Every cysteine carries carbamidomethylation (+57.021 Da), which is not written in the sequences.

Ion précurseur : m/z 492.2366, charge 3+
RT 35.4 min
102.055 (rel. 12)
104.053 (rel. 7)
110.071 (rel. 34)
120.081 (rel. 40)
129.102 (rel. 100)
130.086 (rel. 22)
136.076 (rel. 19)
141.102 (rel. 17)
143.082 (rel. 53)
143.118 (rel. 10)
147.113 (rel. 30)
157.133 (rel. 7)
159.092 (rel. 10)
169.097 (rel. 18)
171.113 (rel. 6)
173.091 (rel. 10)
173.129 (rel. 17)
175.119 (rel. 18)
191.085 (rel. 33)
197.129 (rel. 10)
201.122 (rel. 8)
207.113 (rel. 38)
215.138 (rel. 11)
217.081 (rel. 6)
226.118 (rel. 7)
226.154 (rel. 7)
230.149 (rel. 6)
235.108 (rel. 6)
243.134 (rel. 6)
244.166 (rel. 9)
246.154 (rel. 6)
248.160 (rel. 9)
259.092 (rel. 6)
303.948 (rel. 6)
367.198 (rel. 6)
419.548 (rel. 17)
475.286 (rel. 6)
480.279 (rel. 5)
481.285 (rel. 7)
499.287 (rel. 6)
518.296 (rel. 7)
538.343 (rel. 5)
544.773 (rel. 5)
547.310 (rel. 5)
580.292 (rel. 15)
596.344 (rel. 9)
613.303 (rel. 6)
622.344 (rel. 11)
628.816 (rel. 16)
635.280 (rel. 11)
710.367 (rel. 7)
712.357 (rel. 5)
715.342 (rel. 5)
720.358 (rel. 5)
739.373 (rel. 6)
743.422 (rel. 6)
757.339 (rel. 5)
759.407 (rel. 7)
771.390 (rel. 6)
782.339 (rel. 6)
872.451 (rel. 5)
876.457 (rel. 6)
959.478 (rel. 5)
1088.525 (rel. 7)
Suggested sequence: SMPAEEAHFINTK
Probability: 0.99
Chemical formula: C64H99N17O21S
Monoisotopic mass: 1473.6922 Da
Precursor mass error: -2.9 ppm
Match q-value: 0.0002
Protein: Obscurin (Obscn, A2AAJ9)
Residues: 7672-7684
Protein's organism: Mus musculus
Residues the ladder does not order: S1-M2, E6-A7, I10-N11
Peak assignments:
102.055: immonium E
104.053: immonium M
110.071: immonium H
120.081: immonium F
129.102: y1-H2O
130.086: y1-NH3
147.113: y1
173.091: y3-NH3 2+
191.085: a2
230.149: y2-H2O
248.160: y2
419.548: y11 3+
475.286: y4
544.773: y9 2+
580.292: y10 2+
622.344: y5
628.816: y11 2+
635.280: int PAEEAH
759.407: y6
959.478: y8
1088.525: y9

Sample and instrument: The sample was obtained from Mus musculus. Proteins were digested with trypsin. These are HCD spectra acquired on Q Exactive HF.